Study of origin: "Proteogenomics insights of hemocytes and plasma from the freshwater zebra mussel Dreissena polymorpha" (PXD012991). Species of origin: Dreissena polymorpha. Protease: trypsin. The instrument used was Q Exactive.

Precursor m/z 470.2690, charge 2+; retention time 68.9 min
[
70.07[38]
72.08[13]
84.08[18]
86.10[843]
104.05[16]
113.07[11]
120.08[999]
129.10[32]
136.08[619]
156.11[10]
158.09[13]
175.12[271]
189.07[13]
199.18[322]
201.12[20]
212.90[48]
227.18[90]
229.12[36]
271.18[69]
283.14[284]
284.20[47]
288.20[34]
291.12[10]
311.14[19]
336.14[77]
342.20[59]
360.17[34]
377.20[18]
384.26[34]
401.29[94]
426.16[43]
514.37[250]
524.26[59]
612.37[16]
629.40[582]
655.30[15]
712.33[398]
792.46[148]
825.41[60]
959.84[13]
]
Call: FYDILIR (confidence 95%)
Calculated mass: 938.5226 Da | Matched intensity: 77% | Backbone bonds with an ion: 6 of 6 | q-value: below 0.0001
Ions assigned:
imm(L/I) 86.10
imm(F) 120.08
imm(Y) 136.08
y1-NH3 158.09
y1 175.12
int. DI-CO 201.12
int. DI 229.12
y2-NH3 271.18
a2 283.14
y2 288.20
b2 311.14
int. DIL 342.20
y3-NH3 384.26
y3 401.29
b3 426.16
y4 514.37
y5-NH3 612.37
y5 629.40
y6 792.46
Probable second peptide in the scan: LLGMFMAR/2 at m/z 469.75, with b2 227.18, b3 284.20, y3 377.20, y4 524.26, y5 655.30, y6 712.33, y7 825.41